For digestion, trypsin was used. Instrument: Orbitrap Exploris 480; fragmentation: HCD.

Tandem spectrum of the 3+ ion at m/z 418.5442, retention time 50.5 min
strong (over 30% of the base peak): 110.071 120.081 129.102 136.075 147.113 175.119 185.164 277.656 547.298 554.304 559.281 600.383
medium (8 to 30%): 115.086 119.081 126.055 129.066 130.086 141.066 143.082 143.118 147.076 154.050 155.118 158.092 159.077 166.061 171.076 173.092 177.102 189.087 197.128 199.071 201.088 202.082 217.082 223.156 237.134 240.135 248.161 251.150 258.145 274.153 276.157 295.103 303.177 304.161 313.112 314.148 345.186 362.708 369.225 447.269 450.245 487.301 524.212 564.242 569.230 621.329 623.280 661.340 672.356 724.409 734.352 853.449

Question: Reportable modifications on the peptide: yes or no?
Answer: No, none.

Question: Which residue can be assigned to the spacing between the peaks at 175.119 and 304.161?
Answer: It works out to 129.042, which fits glutamate (E) (residue mass 129.043).

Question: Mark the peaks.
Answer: y1 = 175.12; y2 = 304.16; y4 = 554.30; y4^2 = 277.66; y6 = 724.41; y6^2 = 362.71; y7 = 853.45; y1-17 = 158.09; b2-17 = 199.07; b3-17 = 313.11; b6-18 = 569.23; Imm-H = 110.07

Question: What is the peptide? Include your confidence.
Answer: QSNAEGIHLER (confidence 99%)